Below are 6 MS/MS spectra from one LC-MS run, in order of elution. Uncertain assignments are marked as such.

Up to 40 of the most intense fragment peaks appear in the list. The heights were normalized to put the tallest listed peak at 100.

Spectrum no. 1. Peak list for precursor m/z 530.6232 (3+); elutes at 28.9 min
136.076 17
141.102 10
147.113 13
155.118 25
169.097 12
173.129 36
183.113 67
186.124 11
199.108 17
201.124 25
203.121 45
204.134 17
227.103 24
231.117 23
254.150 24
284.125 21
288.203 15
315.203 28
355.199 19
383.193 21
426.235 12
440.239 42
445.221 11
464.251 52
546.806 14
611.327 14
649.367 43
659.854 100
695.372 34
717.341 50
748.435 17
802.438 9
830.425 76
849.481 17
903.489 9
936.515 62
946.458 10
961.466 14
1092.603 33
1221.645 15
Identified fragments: nothing assigned
Sequence: unknown
Precursor neutral mass: 1588.848 Da

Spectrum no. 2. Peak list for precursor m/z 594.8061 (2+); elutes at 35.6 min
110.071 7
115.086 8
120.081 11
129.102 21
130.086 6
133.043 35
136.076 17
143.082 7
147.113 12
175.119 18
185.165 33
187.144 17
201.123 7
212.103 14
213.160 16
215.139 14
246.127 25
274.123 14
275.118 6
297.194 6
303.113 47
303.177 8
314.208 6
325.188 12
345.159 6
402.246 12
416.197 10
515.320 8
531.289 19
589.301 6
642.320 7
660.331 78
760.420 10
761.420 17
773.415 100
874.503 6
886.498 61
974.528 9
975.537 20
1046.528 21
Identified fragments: nothing assigned
Sequence: unassigned
Precursor neutral mass: 1187.598 Da

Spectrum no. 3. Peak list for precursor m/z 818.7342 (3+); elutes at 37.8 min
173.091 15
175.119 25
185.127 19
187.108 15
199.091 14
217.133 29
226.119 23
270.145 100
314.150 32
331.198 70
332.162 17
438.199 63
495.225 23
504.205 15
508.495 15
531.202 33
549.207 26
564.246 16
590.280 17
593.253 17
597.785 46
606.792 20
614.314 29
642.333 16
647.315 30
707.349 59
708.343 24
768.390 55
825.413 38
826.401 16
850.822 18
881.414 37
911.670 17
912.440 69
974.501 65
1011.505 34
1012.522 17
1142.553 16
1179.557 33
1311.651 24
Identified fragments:
y3+ +PSK	331.198
y6+ +PAD	614.314
y8+ +PG	768.390
y9+ +G	825.413
y10+ +S	912.440
y11+ +V	1011.505
y12+ +M	1142.553
b9+	881.414
b12++ +PFS	606.792
b13+ +V	1311.651
b12-H2O++	597.785
b13-H2O++	647.315
internal GPA	226.119
internal SPF-H2O	314.150
internal SPF	332.162
internal PGPAD	438.199
Sequence: KSGNHVNGSPFSVMVSGPGPADPSK with an M+1 precursor
Probability: 90%
Elemental formula: C105H165N31O35S
Calculated monoisotopic mass: 2452.1805 Da
Cleavages seen: 9 of 24
Precursor neutral mass: 2453.181 Da (M+1 peak)
Order not shown by the fragments: K1-S9, P10-S12, P18-G19, P20-D22, P23-K25

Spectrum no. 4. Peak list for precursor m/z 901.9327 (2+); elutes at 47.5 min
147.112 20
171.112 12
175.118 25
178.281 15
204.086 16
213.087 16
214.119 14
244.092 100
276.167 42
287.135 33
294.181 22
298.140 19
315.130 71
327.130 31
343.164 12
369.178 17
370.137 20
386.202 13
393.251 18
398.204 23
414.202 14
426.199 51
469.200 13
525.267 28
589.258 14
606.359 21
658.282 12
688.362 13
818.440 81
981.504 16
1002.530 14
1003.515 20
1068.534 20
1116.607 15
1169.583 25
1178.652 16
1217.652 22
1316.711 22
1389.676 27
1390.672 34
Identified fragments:
y1+ +K	147.112
y2+ +F	294.181
y3+ +V	393.251
y5+ +NV	606.359
y7+ +PD	818.440
y8+ +Y	981.504
y9+ +S	1068.534
y10+ +T	1169.583
y12+ +GY	1389.676
b3+ +GAN(deam)	244.092
b4+ +A	315.130
b5+ +V	414.202
a4+	287.135
a5+	386.202
internal AV	171.112
internal PD	213.087
internal NV	214.119
internal PDN	327.130
internal N(deam)AVG	343.164
internal PDNV	426.199
internal PDNVV	525.267
y12+ 13C	1390.672
Sequence: GAN(deam)AVGYTSYPDNVVFK
Probability: 95%
Elemental formula: C82H119N19O27
Calculated monoisotopic mass: 1801.8523 Da
Cleavages seen: 11 of 16
Precursor neutral mass: 1801.851 Da
Order not shown by the fragments: G1-N3, G6-Y7, P11-D12, N13-V14

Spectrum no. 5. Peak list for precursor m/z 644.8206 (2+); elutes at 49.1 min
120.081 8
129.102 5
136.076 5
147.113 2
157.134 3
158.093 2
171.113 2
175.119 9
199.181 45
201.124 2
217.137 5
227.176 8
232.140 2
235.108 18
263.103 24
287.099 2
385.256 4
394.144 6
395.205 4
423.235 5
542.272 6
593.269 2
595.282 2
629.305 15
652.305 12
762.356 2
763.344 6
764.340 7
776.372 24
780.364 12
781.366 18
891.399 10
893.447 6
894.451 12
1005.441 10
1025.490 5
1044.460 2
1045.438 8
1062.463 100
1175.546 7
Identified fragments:
y1+ +R	175.119
y3+ +GY	395.205
y4+ +F	542.272
y5+ +S	629.305
y6+ +F	776.372
y7+ +N(deam)	891.399
y8+ +N	1005.441
y9+ +G	1062.463
y10+ +I	1175.546
b2+ +LI	227.176
y1-NH3+	158.093
y9-H2O+	1044.460
y9-NH3+	1045.438
a2+	199.181
internal IG	171.113
internal FS	235.108
internal N(deam)F	263.103
internal GNN(deam)	287.099
F immonium	120.081
Y immonium	136.076
Sequence: LIGNN(deam)FSFGYR
Probability: 98%
Elemental formula: C60H85N15O17
Calculated monoisotopic mass: 1287.6248 Da
Cleavages seen: 9 of 10
Precursor neutral mass: 1287.627 Da
Order not shown by the fragments: G9-Y10

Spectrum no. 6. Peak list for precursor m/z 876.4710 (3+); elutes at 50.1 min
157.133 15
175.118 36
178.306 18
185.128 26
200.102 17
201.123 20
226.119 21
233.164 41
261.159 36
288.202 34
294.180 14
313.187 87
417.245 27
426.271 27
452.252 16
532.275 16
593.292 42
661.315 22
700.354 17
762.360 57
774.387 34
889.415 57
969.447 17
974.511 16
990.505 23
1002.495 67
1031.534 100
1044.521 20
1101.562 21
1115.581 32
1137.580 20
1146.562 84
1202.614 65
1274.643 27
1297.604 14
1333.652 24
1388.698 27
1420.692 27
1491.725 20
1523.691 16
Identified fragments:
y1+ +R	175.118
y2+ +I	288.202
y3+ +E	417.245
y4+ +D	532.275
y5+ +E	661.315
y6+ +T	762.360
y8+ +VL	974.511
y9+ +G	1031.534
y10+ +D	1146.562
y12+ +NK	1388.698
y18++	1044.521
b2+ +LA	185.128
b3+ +Q	313.187
b4+ +L	426.271
a2+	157.133
internal AQ	200.102
Sequence: LAQLIKDEVDLNKDGVLTEDEIR with an M+1 precursor
Probability: 99%
Elemental formula: C113H192N30O41
Calculated monoisotopic mass: 2625.3861 Da
Cleavages seen: 14 of 22
Precursor neutral mass: 2626.391 Da (M+1 peak)
Order not shown by the fragments: L1-A2, K6-L11, N12-K13, V16-L17

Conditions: Experimental condition: organism: Dichocoenia stokesii; material: coral nubbin (tissue with skeleton). Peptides were produced with trypsin as the protease. The data come from Orbitrap Fusion Lumos.